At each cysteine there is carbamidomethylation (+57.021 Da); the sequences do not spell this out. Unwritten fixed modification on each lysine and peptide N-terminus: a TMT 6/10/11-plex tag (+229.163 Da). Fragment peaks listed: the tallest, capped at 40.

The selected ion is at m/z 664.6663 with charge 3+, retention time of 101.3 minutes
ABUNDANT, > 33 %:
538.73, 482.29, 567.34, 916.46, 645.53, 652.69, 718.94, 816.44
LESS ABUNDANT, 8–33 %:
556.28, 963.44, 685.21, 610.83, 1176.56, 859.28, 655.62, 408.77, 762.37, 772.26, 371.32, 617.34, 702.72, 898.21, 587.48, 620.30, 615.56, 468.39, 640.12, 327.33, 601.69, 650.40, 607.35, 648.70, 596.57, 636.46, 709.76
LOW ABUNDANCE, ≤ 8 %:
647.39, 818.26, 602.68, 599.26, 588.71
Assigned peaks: 371.32 y3 +PVR, 685.21 y5 +FS(ph), 772.26 y6 +S, 859.28 y7 +S, 916.46 y8 +G, 1176.56 y10 +FL, 718.94 y12++ +PY, 556.28 b4, 327.33 b5++ +P, 816.44 b6 +Y, 408.77 b6++, 963.44 b7 +F, 482.29 b7++, 538.73 b8++ +L, 567.34 b9++ +G, 610.83 b10++ +S, 587.48 y5-H3PO4, 818.26 y8-H3PO4, 709.76 y12-H2O++, 645.53 b11-H2O++, 762.37 b13-H3PO4++
Candidate: SPAAPYFLGSSFS(ph)PVR
Confidence: 75%
Competing matches: SPAAPYFLGSS(ph)FSPVR, probability 20%
Localization is not certain.
Organism: Homo sapiens
Neutral mass: 1990.977 Da

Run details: The sample under study is from Homo sapiens. The sample: strain: HEK293T; material: cells; extract: phosphopeptide enrichment (Fe-NTA); fraction: 1. The digest was prepared with trypsin. MS instrument: Orbitrap Fusion Lumos | fragmentation: CID. Fragment m/z values are accurate only to about 0.5.